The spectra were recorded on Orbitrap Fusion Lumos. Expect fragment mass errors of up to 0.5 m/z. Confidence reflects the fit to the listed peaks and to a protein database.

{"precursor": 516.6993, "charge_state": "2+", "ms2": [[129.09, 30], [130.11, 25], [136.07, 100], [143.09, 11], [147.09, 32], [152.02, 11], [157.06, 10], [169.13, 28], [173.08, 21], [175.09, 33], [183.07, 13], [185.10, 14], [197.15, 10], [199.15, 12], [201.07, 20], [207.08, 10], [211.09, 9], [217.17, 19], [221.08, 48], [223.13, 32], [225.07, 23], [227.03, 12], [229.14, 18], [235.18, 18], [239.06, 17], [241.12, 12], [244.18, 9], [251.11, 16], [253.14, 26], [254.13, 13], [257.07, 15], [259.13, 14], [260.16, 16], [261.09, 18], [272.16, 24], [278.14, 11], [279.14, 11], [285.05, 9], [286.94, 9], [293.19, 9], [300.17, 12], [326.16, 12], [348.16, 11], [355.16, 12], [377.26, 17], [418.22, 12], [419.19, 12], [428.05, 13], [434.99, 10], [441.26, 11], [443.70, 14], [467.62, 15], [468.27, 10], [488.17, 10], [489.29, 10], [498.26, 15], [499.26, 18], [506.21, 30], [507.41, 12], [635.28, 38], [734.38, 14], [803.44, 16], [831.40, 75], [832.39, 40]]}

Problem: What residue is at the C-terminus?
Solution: R = arginine.

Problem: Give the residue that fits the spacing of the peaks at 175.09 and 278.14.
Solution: gap=103.05; residue=cysteine (C); residue mass=103.01

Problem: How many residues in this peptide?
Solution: Residue count: 8.

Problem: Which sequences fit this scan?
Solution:
#1 MS[Phospho]VEEVCR | 99%

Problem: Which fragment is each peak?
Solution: {"635.28": "y5", "175.09": "y1", "506.21": "y4", "201.07": "b2-H3PO4", "261.09": "y2-NH3", "377.26": "y3", "260.16": "y2-H2O", "803.44": "y7-H3PO4", "734.38": "y6", "300.17": "b3-H3PO4", "278.14": "y2", "157.06": "y1-H2O"}

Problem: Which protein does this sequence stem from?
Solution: Sodium/potassium-transporting ATPase subunit alpha-3 (Atp1a3, Q6PIC6), residues 36 to 43.

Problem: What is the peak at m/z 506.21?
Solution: m/z 506.21 is identified as y4, representing the last 4 residues (EVCR), charge 1+.